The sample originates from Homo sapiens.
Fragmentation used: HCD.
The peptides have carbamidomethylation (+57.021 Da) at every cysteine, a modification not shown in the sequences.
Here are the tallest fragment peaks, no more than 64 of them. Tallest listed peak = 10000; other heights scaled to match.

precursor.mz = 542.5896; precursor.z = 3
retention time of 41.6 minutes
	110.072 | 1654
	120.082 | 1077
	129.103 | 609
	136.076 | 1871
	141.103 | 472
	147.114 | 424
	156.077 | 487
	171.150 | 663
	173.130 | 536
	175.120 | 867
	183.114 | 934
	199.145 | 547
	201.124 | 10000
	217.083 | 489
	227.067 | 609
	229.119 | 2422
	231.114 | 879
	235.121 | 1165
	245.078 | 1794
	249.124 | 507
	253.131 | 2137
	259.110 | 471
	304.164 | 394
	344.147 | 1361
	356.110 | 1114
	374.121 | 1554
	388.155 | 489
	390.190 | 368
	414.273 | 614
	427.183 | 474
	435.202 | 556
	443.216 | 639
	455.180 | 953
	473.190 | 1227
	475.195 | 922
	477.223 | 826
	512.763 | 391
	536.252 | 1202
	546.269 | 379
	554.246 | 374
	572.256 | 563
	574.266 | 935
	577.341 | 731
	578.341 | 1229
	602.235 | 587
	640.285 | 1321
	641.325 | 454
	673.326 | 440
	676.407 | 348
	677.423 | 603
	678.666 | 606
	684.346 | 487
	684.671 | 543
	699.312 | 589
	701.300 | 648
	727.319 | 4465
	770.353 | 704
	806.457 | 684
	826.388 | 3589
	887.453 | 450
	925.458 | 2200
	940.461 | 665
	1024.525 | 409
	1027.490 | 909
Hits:
1) DLEDEVVVSYSHPH, high
PTMs: none; Formula: C71H104N18O26; Calculated mass: 1624.7369 Da; Precursor mass error: +6.2 ppm; Explained intensity: 68%; Bond coverage: 11 of 13; Source protein: Midasin (MDN1, Q9NU22); Protein positions: 3279-3292; Species: Homo sapiens; Neutral mass: 1624.747 Da
Assignments:
	110.072 | 1654 (immonium H)
	120.082 | 1077 (?)
	129.103 | 609 (?)
	136.076 | 1871 (immonium Y)
	141.103 | 472 (?)
	147.114 | 424 (?)
	156.077 | 487 (y1)
	171.150 | 663 (internal-VV-CO)
	173.130 | 536 (?)
	175.120 | 867 (?)
	183.114 | 934 (?)
	199.145 | 547 (internal-VV)
	201.124 | 10000 (a2)
	217.083 | 489 (internal-ED-CO)
	227.067 | 609 (internal-ED-H2O)
	229.119 | 2422 (b2)
	231.114 | 879 (?)
	235.121 | 1165 (y2-H2O)
	245.078 | 1794 (internal-ED)
	249.124 | 507 (?)
	253.131 | 2137 (y2)
	259.110 | 471 (?)
	304.164 | 394 (?)
	344.147 | 1361 (internal-DEV)
	356.110 | 1114 (internal-EDE-H2O)
	374.121 | 1554 (internal-EDE)
	388.155 | 489 (?)
	390.190 | 368 (y3)
	414.273 | 614 (?)
	427.183 | 474 (?)
	435.202 | 556 (?)
	443.216 | 639 (internal-DEVV)
	455.180 | 953 (b4-H2O)
	473.190 | 1227 (b4)
	475.195 | 922 (internal-SYSH)
	477.223 | 826 (y4)
	512.763 | 391 (y9^2)
	536.252 | 1202 (?)
	546.269 | 379 (?)
	554.246 | 374 (?)
	572.256 | 563 (?)
	574.266 | 935 (?)
	577.341 | 731 (?)
	578.341 | 1229 (?)
	602.235 | 587 (b5)
	640.285 | 1321 (y5)
	641.325 | 454 (?)
	673.326 | 440 (?)
	676.407 | 348 (?)
	677.423 | 603 (?)
	678.666 | 606 (?)
	684.346 | 487 (?)
	684.671 | 543 (?)
	699.312 | 589 (?)
	701.300 | 648 (b6)
	727.319 | 4465 (y6)
	770.353 | 704 (?)
	806.457 | 684 (?)
	826.388 | 3589 (y7)
	887.453 | 450 (?)
	925.458 | 2200 (y8)
	940.461 | 665 (?)
	1024.525 | 409 (y9)
	1027.490 | 909 (?)